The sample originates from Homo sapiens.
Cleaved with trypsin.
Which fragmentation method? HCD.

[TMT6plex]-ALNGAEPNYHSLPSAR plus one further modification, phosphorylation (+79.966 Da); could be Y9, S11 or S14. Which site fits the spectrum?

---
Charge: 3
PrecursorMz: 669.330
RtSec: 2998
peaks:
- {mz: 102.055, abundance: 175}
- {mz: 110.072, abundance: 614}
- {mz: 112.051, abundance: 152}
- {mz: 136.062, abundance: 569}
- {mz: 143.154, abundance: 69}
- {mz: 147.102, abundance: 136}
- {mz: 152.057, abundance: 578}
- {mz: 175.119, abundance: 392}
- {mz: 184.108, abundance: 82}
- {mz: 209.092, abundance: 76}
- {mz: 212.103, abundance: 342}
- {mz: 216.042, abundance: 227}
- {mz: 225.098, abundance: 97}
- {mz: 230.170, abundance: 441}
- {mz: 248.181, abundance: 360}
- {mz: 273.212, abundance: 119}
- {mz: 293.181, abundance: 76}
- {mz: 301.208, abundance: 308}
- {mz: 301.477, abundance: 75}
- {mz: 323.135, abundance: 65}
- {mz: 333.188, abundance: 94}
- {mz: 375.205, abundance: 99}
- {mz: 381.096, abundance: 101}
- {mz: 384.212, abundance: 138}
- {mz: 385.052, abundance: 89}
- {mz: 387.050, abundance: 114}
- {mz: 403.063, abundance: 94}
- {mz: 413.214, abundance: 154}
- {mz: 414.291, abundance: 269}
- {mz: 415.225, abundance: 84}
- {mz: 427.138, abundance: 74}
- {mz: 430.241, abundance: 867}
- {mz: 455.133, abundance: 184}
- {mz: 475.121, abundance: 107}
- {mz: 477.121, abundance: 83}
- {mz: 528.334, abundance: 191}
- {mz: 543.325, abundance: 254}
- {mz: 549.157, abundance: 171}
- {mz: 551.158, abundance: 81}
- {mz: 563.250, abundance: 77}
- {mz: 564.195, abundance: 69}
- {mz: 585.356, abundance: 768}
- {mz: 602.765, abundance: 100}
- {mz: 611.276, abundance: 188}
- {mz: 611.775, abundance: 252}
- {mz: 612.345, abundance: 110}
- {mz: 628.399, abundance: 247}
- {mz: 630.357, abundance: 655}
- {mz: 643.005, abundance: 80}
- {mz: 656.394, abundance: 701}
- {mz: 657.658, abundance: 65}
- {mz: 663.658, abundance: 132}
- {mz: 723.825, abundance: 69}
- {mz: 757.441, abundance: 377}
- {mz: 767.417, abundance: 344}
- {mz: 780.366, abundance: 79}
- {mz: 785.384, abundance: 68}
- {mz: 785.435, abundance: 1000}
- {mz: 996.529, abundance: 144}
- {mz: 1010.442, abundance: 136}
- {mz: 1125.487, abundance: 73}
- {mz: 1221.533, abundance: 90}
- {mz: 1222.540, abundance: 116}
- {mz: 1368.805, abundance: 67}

Site: Y9. Peptide: [TMT6plex]-ALNGAEPNY[Phospho]HSLPSAR. The site that agrees with y7++ at 384.212 and y6 at 630.357 is Y9 and not S11. Y9 accounts for y4 at 430.241, y5 at 543.325 and y6 at 630.357, which S14 cannot do.

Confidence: near certain, 99%
Fragment assignments: 175.12 [y1], 333.19 [y3], 430.24 [y4], 543.33 [y5], 630.36 [y6], 767.42 [y7], 384.21 [y7++], 1010.44 [y8], 1221.53 [y10], 611.28 [y10++], 301.21 [b1], 414.29 [b2], 528.33 [b3], 585.36 [b4], 656.39 [b5], 785.44 [b6], 996.53 [b8], 413.21 [y4-NH3], 612.35 [y6-H2O], 375.21 [y7-H2O++], 602.77 [y10-NH3++], 1222.54 [b9-NH3], 780.37 [b12-NH3++], 273.21 [a1], 628.40 [a5], 757.44 [a6], 663.66 [prec-NH3+++], 184.11 [int PN-CO], 212.10 [int PN], 225.10 [int HS], 381.10 [int Y[Phospho]H], 455.13 [int PNY[Phospho]], 102.06 [immonium E], 110.07 [immonium H], 216.04 [immonium Y(ph)], 230.17 [tag ion], 611.78 [y10++ isotope]